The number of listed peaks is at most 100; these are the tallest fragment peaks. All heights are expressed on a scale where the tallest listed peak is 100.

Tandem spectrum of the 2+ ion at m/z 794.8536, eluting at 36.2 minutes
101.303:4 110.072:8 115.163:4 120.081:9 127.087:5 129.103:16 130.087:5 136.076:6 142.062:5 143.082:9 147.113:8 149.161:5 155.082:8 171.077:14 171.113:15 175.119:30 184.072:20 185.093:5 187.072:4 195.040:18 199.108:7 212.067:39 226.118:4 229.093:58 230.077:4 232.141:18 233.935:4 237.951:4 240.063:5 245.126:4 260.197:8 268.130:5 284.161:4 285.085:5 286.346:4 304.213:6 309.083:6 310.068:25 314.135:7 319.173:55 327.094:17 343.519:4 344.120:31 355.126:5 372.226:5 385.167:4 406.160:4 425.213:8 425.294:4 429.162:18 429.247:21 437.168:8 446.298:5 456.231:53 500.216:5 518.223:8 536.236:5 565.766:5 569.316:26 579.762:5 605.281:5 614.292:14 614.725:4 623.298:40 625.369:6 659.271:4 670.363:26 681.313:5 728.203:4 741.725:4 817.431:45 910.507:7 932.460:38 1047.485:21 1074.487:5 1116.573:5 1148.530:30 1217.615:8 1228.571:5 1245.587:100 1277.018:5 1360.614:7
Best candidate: NNDPTDDFTLHSGR
Certainty: 0.99
Chemical formula: C65H97N21O26; Monoisotopic mass: 1587.6914 Da; Intensity explained: 66%; Bonds covered: 12 of 13; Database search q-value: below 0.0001; Species: Homo sapiens; Observed mass: 1587.693 Da
Peak annotations:
y11	1245.587
b2	229.093
y3	319.173
y4	456.231
y7	817.431
y11(2+)	623.298
b2-NH3	212.067
y8	932.460
b3	344.120
y1	175.119
y10	1148.530
y6	670.363
y5	569.316
y9	1047.485
DPTD internal	429.162
y2	232.141
b3-NH3	327.094
PT-CO internal	171.113
y11-H2O(2+)	614.292
immonium F	120.081
immonium H	110.072
y12	1360.614
PT internal	199.108
DPT internal	314.135
y11-NH3	1228.571
y10-H2O(2+)	565.766
ND internal	230.077

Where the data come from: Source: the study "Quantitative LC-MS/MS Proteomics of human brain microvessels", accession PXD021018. Sample from Homo sapiens. The sample: material: brain microvessels; extract: tryptic peptides (FASP). Digestion protease: trypsin. Which instrument and fragmentation? Q Exactive HF and HCD.